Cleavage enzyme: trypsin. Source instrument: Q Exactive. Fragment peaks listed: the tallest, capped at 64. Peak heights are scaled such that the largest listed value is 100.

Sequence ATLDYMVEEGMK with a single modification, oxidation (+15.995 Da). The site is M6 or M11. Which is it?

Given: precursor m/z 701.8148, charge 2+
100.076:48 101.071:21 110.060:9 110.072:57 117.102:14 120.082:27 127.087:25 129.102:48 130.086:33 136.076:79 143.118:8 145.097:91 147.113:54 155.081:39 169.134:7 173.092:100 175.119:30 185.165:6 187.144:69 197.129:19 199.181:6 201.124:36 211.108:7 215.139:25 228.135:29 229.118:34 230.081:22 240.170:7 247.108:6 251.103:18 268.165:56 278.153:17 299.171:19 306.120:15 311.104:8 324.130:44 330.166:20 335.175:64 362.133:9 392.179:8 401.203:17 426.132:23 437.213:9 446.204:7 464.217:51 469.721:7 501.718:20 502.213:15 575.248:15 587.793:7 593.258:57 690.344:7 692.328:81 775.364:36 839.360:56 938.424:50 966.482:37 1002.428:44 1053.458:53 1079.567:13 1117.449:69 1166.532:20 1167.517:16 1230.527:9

It is on M6, making the peptide ATLDYM[+15.9949]VEEGMK. Looking at y3 at 335.175, y5 at 593.258 and y6 at 692.328, the match is with M6, not with M11.

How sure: 0.99
Assigned peaks: y1-H2O at 129.102, y1-NH3 at 130.086, Imm-Y at 136.076, a2 at 145.097, y1 at 147.113, b2-H2O at 155.081, b2 at 173.092, int. TL-CO at 187.144, int. TL-H2O at 197.129, int. LD-CO at 201.124, int. TL at 215.139, int. LD at 229.118, b3-H2O at 268.165, y2 at 278.153, int. YM[+15.9949] at 311.104, int. TLD at 330.166, y3 at 335.175, int. LDY at 392.179, b4 at 401.203, int. DYM[+15.9949] at 426.132, y4-H2O at 446.204, y4 at 464.217, y8-CH4SO 2+ at 469.721, y8 2+ at 501.718, y5-H2O at 575.248, y5 at 593.258, y6 at 692.328, y7-CH4SO at 775.364, y7 at 839.360, y8-CH4SO at 938.424, y8 at 1002.428, y9-CH4SO at 1053.458, y9 at 1117.449, y10-CH4SO at 1166.532, y10 at 1230.527